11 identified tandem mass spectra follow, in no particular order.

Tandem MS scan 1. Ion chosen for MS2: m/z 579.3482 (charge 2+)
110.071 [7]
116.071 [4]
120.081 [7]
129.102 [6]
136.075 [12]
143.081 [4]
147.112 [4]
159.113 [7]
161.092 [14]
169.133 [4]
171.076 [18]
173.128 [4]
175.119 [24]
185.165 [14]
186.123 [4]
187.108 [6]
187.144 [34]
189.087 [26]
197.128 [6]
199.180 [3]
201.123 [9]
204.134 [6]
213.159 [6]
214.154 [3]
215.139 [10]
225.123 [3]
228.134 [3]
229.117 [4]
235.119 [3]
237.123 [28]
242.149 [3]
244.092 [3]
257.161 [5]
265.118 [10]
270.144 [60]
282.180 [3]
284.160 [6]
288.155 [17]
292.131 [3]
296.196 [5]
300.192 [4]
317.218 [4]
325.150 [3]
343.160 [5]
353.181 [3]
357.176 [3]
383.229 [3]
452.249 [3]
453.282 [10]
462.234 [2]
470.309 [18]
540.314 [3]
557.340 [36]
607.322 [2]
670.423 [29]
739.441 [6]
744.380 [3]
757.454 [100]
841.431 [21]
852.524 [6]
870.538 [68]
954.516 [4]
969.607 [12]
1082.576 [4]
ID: TSVLSLSPVVR, 0.99
Monoisotopic mass: 1156.6816 Da
Precursor error: +0.2 ppm
Observed mass: 1156.682 Da
Labelled peaks: y1+ (175.119), y4+ (470.309), y5+ (557.340), y6+ (670.423), y7+ (757.454), y8+ (870.538), y9+ (969.607), b2+ (189.087), b3+ (288.155), y2-NH3+ (257.161), y4-NH3+ (453.282), y5-NH3+ (540.314), y7-H2O+ (739.441), y8-H2O+ (852.524), b2-H2O+ (171.076), b3-H2O+ (270.144), b4-H2O+ (383.229), a2+ (161.092), int SV-CO (159.113), int PV-CO (169.133), int LS-CO (173.128), int VL-CO (185.165), int SV (187.108), int PV (197.128), int LS (201.123), int VL (213.159), int SVL-H2O (282.180), int SPV (284.160), int PVV (296.196), int SVL (300.192)

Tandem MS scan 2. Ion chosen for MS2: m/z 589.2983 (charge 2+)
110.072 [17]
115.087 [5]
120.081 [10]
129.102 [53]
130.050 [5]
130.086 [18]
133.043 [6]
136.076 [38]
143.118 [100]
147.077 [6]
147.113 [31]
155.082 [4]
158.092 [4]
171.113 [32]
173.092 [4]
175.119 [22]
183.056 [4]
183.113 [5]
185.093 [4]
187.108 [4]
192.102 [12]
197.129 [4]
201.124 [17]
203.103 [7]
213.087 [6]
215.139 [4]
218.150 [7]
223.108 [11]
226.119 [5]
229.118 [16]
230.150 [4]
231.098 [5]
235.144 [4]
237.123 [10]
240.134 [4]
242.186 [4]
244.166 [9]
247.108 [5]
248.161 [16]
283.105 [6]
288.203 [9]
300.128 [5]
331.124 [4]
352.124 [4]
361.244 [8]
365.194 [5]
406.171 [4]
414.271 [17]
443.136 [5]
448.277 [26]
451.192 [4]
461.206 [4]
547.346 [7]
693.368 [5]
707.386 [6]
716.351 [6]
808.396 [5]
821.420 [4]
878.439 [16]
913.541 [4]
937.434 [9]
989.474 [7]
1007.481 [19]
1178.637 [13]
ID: AVEGNC(cam)VSLTK, 0.99
Monoisotopic mass: 1176.5809 Da
Precursor error: +1.0 ppm
Observed mass: 1176.582 Da
Labelled peaks: y1+ (147.113), y2+ (248.161), y3+ (361.244), y4+ (448.277), y5+ (547.346), y7+ (821.420), y8+ (878.439), y9+ (1007.481), b2+ (171.113), y1-H2O+ (129.102), y1-NH3+ (130.086), y2-H2O+ (230.150), y9-H2O+ (989.474), a2+ (143.118), int SL-H2O (183.113), int VS (187.108), int LT-H2O (197.129), int SL (201.124), int LT (215.139), int VE (229.118), C(cam) immonium (133.043)

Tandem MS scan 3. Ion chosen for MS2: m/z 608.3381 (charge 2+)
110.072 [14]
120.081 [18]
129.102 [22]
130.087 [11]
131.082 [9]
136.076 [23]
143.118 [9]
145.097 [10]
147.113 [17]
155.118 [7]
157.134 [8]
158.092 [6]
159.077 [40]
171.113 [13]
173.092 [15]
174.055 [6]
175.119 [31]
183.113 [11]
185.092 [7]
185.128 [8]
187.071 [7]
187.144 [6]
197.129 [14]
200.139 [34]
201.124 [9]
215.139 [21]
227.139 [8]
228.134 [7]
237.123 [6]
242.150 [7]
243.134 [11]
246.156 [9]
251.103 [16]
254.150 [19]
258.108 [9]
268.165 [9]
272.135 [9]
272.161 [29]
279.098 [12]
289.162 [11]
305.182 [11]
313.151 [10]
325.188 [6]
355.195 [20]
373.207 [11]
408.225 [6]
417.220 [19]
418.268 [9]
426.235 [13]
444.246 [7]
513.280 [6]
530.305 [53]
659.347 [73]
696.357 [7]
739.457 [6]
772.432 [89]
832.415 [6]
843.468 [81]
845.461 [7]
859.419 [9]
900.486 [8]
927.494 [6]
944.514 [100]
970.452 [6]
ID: TGLTALELQNR, 0.99
Monoisotopic mass: 1214.6619 Da
Precursor error: -0.2 ppm
Observed mass: 1214.662 Da
Labelled peaks: y1+ (175.119), y2+ (289.162), y3+ (417.220), y4+ (530.305), y5+ (659.347), y6+ (772.432), y7+ (843.468), y8+ (944.514), b2+ (159.077), b3+ (272.161), b4+ (373.207), b5+ (444.246), y1-NH3+ (158.092), y2-NH3+ (272.135), y4-NH3+ (513.280), y8-NH3+ (927.494), b3-H2O+ (254.150), b4-H2O+ (355.195), b5-H2O+ (426.235), a2+ (131.082), int GL-CO (143.118), int TA-CO (145.097), int AL-CO (157.134), int GL (171.113), int TA (173.092), int AL (185.128), int LT-CO (187.144), int LT-H2O (197.129), int LT (215.139), int LQ (242.150), int LE (243.134)

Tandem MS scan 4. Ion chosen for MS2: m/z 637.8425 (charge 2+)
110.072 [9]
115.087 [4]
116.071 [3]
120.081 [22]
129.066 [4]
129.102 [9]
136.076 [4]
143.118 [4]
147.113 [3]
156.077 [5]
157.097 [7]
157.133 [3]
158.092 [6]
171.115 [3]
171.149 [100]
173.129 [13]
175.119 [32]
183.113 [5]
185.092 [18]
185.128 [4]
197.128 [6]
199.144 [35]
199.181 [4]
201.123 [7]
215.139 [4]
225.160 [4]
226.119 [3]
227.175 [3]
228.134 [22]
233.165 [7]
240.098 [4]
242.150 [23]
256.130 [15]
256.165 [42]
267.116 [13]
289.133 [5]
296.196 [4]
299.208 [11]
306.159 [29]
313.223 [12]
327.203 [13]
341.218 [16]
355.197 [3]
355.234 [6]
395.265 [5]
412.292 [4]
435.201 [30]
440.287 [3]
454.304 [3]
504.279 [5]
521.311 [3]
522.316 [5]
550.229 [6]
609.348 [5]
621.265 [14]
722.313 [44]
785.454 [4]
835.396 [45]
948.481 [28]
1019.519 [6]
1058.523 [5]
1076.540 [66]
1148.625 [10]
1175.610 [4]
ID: VVGALLTADEMR, 0.99
Monoisotopic mass: 1273.6700 Da
Precursor error: +0.3 ppm
Protein match: Cyclic GMP-AMP synthase-like receptor (LOC118261912, A0A2H1W736)
Observed mass: 1273.670 Da
Labelled peaks: y1+ (175.119), y2+ (306.159), y3+ (435.201), y4+ (550.229), y5+ (621.265), y6+ (722.313), y7+ (835.396), y8+ (948.481), y9+ (1019.519), y10+ (1076.540), y11+ (1175.610), b2+ (199.144), b3+ (256.165), b4+ (327.203), b5+ (440.287), y1-NH3+ (158.092), y2-NH3+ (289.133), y10-H2O+ (1058.523), a2+ (171.149), a4+ (299.208), a5+ (412.292), int GA (129.066), int VG-CO (129.102), int VG (157.097), int AL-CO (157.133), int AL (185.128), int LT-H2O (197.128), int LL-CO (199.181), int LT (215.139), int LL (227.175), int VGA (228.134), int GAL (242.150), int VGAL (341.218), int GALL (355.234)

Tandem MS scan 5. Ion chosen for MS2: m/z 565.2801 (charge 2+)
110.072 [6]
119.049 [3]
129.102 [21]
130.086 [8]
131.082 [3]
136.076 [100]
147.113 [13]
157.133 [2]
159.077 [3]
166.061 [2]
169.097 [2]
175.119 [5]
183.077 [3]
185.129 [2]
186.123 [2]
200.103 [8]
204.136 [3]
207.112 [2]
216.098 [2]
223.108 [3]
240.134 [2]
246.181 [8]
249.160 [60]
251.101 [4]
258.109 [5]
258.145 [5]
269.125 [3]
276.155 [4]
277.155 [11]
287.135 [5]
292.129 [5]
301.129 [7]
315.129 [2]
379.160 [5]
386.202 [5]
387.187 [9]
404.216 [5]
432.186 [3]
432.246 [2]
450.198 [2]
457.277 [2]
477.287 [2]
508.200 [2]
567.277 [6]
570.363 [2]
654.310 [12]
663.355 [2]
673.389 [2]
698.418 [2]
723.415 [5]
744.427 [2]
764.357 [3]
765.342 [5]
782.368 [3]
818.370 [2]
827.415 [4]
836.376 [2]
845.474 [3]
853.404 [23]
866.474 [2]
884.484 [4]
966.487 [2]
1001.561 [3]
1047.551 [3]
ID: YIAQSYQEK, 0.99
Monoisotopic mass: 1128.5451 Da
Precursor error: +0.4 ppm
Observed mass: 1128.546 Da
Labelled peaks: y1+ (147.113), y2+ (276.155), y3+ (404.216), y4+ (567.277), y5+ (654.310), y6+ (782.368), y7+ (853.404), y8+ (966.487), b2+ (277.155), y1-H2O+ (129.102), y1-NH3+ (130.086), y2-H2O+ (258.145), y3-H2O+ (386.202), y3-NH3+ (387.187), y6-H2O+ (764.357), y6-NH3+ (765.342), y7-NH3+ (836.376), a2+ (249.160), int IA-CO (157.133), int IA (185.129), int AQ (200.103), int QS (216.098), int SY-CO (223.108), int SY (251.101), int QE (258.109), int AQS-H2O (269.125), int AQS (287.135), int YQ (292.129), int QSY (379.160), int AQSY (450.198), int SYQE (508.200), Y immonium (136.076)

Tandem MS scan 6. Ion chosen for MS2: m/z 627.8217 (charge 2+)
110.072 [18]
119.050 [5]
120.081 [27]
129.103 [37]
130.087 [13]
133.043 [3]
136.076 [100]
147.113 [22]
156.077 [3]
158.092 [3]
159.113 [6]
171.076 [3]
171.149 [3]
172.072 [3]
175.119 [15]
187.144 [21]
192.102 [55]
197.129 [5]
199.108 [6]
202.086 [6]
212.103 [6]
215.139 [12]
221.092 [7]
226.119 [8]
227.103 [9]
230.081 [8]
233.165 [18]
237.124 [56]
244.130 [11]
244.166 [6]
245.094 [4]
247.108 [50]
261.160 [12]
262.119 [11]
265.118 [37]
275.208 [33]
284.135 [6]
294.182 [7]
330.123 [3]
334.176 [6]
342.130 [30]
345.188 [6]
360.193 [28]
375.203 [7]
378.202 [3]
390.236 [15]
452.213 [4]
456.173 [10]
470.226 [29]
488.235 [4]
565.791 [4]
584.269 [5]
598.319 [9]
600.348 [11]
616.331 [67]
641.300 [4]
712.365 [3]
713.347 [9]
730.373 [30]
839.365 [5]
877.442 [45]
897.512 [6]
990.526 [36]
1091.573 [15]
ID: YTLFNPEDKK, 0.99
Monoisotopic mass: 1253.6292 Da
Precursor error: -0.3 ppm
Observed mass: 1253.629 Da
Labelled peaks: y1+ (147.113), y2+ (275.208), y3+ (390.236), y5+ (616.331), y6+ (730.373), y7+ (877.442), y8+ (990.526), y9+ (1091.573), b2+ (265.118), b3+ (378.202), y1-H2O+ (129.103), y1-NH3+ (130.087), y5-H2O+ (598.319), y6-H2O+ (712.365), y6-NH3+ (713.347), b2-H2O+ (247.108), b3-H2O+ (360.193), a2+ (237.124), int TL-CO (187.144), int TL-H2O (197.129), int PE-CO (199.108), int NP (212.103), int TL (215.139), int PE (227.103), int LF-CO (233.165), int DK (244.130), int LF (261.160), int FN (262.119), int PED (342.130), int LFN (375.203), int NPED (456.173), int PEDK (470.226), F immonium (120.081), Y immonium (136.076)

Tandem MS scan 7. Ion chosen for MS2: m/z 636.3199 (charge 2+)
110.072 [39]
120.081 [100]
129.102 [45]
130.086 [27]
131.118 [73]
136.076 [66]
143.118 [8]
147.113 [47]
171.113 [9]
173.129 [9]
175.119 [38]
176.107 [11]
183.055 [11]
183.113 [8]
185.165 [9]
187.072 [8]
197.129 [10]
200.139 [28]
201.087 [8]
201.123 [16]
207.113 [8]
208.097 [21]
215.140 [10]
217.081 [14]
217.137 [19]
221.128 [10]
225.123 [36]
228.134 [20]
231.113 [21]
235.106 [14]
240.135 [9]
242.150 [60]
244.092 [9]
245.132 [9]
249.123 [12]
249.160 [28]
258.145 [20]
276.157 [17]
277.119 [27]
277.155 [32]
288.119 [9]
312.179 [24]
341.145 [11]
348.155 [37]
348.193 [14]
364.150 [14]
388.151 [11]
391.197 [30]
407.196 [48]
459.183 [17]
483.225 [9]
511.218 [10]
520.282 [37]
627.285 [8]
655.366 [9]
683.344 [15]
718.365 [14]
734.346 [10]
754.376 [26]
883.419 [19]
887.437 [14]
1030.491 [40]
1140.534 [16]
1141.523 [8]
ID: IQFEAYLMEK, 0.99
Monoisotopic mass: 1270.6268 Da
Precursor error: -1.2 ppm
Observed mass: 1270.625 Da
Labelled peaks: y1+ (147.113), y2+ (276.157), y3+ (407.196), y4+ (520.282), y5+ (683.344), y6+ (754.376), y7+ (883.419), y8+ (1030.491), b2+ (242.150), y1-H2O+ (129.102), y1-NH3+ (130.086), y2-H2O+ (258.145), y9-H2O+ (1140.534), y9-NH3+ (1141.523), b2-NH3+ (225.123), b6-H2O+ (734.346), int EA (201.087), int AY-CO (207.113), int LM-CO (217.137), int AY (235.106), int LM (245.132), int FE-CO (249.123), int YL-CO (249.160), int FE (277.119), int YL (277.155), int FEA (348.155), int AYL (348.193), int EAY (364.150), int FEAY (511.218), F immonium (120.081), Y immonium (136.076)

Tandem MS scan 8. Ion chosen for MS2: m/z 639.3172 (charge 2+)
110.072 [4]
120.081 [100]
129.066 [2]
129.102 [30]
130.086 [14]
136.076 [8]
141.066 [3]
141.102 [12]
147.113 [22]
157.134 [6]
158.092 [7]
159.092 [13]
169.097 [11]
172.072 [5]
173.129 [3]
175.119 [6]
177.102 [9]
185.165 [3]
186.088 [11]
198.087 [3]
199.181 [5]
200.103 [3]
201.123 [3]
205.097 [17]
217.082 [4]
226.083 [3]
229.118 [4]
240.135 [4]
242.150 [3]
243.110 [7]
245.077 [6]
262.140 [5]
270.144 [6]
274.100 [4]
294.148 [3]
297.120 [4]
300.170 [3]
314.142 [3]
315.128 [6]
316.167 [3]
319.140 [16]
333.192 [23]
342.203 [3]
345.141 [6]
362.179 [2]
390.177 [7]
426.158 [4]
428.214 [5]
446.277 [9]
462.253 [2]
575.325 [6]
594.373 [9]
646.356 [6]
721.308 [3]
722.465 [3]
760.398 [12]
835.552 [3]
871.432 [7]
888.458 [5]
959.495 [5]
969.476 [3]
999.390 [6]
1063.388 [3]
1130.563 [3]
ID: FGNAQNAELWK, 0.99
Monoisotopic mass: 1276.6200 Da
Precursor error: -0.1 ppm
Protein match: Ran-specific GTPase-activating protein (LOC118275133, A0A2H1WVM0)
Observed mass: 1276.620 Da
Labelled peaks: y1+ (147.113), y2+ (333.192), y3+ (446.277), y4+ (575.325), y5+ (646.356), y6+ (760.398), y7+ (888.458), y8+ (959.495), y10+ (1130.563), b2+ (205.097), b3+ (319.140), b4+ (390.177), y1-H2O+ (129.102), y1-NH3+ (130.086), y2-NH3+ (316.167), y7-NH3+ (871.432), a2+ (177.102), int NA-CO (158.092), int GN (172.072), int NA (186.088), int AQ (200.103), int QN (243.110), int NAE-H2O (297.120), int LW (300.170), int NAE (315.128), int NAEL (428.214), F immonium (120.081), W immonium (159.092)

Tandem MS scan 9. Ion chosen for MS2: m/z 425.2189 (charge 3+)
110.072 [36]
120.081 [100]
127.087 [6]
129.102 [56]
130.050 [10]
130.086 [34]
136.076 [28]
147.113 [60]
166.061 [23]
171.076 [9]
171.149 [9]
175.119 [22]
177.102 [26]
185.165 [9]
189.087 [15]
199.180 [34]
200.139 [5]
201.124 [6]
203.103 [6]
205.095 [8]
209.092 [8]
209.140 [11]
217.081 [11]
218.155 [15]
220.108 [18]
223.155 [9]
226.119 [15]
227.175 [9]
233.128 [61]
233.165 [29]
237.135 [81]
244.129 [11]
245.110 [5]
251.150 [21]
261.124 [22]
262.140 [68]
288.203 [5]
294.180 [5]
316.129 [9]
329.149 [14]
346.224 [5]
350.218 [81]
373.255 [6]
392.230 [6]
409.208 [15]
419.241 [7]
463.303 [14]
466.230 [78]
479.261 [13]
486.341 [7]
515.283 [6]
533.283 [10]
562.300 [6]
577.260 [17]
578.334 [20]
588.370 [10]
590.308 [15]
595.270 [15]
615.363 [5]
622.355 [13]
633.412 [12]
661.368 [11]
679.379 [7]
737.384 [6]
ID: VHLLDTEGFDK, 0.99
Monoisotopic mass: 1272.6350 Da
Precursor error: -0.1 ppm
Observed mass: 1272.635 Da
Labelled peaks: y1+ (147.113), y2+ (262.140), y3+ (409.208), y4+ (466.230), y5+ (595.270), b2+ (237.135), b3+ (350.218), b4+ (463.303), b5+ (578.334), b6+ (679.379), y1-H2O+ (129.102), y1-NH3+ (130.086), y2-H2O+ (244.129), y2-NH3+ (245.110), y5-H2O+ (577.260), b6-H2O+ (661.368), a2+ (209.140), int DT-CO (189.087), int LL-CO (199.180), int DT (217.081), int HL-CO (223.155), int LL (227.175), int HL (251.150), int HLLD (479.261), H immonium (110.072), F immonium (120.081)

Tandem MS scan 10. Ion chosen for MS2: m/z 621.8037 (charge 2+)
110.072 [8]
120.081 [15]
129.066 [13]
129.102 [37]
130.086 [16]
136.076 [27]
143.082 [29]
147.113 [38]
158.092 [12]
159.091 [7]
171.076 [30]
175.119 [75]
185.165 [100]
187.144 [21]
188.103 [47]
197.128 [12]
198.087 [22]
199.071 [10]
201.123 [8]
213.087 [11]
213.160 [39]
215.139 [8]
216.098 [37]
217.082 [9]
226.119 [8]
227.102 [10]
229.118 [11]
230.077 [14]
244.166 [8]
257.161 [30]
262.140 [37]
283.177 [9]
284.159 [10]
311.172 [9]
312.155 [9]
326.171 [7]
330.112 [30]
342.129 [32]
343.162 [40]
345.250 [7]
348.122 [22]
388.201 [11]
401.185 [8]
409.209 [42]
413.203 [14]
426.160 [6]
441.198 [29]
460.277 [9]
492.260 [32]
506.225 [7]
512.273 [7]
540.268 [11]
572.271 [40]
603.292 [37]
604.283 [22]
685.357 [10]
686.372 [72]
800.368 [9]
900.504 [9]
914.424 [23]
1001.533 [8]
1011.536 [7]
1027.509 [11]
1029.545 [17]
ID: NTLNDIYFDK, 0.99
Monoisotopic mass: 1241.5928 Da
Precursor error: +0.0 ppm
Observed mass: 1241.593 Da
Labelled peaks: y1+ (147.113), y2+ (262.140), y3+ (409.209), y4+ (572.271), y5+ (685.357), y7+ (914.424), y8+ (1027.509), b2+ (216.098), y1-H2O+ (129.102), y1-NH3+ (130.086), b2-H2O+ (198.087), b2-NH3+ (199.071), b3-H2O+ (311.172), b3-NH3+ (312.155), a2+ (188.103), int LND (343.162), int NDIY (506.225), F immonium (120.081), Y immonium (136.076)

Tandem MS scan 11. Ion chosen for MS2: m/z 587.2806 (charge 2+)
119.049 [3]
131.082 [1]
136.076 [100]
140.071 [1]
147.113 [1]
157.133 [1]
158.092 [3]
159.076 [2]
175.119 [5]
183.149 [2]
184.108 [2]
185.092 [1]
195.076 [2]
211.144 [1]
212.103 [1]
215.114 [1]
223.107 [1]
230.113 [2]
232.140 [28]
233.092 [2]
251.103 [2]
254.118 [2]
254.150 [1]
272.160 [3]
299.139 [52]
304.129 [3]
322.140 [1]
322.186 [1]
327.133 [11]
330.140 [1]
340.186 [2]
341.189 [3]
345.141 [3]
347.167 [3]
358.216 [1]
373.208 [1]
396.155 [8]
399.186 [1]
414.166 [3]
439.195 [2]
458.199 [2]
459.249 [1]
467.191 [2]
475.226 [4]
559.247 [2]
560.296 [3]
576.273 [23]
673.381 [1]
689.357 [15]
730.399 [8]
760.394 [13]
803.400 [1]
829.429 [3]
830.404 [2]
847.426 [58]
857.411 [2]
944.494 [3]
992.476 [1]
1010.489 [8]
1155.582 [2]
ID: YYSAITQDGR, 0.99
Monoisotopic mass: 1172.5462 Da
Precursor error: +0.4 ppm
Observed mass: 1172.547 Da
Labelled peaks: y1+ (175.119), y2+ (232.140), y3+ (347.167), y4+ (475.226), y5+ (576.273), y6+ (689.357), y7+ (760.394), y8+ (847.426), y9+ (1010.489), b2+ (327.133), b3+ (414.166), y1-NH3+ (158.092), y2-NH3+ (215.114), y3-NH3+ (330.140), y4-NH3+ (458.199), y5-NH3+ (559.247), y8-NH3+ (830.404), y9-H2O+ (992.476), b3-H2O+ (396.155), b4-H2O+ (467.191), a2+ (299.139), int SA-CO (131.082), int SA (159.076), int TQ-H2O (212.103), int YS-CO (223.107), int TQ (230.113), int YS-H2O (233.092), int YS (251.103), int SAI-H2O (254.150), int SAI (272.160), int YSA-H2O (304.129), int YSA (322.140), int TQD (345.141), int SAIT (373.208), Y immonium (136.076)

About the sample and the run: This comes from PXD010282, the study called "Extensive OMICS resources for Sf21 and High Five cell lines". Species listed for the study: Spodoptera frugiperda and Trichoplusia ni. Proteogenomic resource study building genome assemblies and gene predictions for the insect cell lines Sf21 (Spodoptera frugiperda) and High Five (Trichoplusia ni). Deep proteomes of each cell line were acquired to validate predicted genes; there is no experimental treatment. Digestion of the proteins employed trypsin. Charge deconvolution was applied to those fragments whose charge was readable.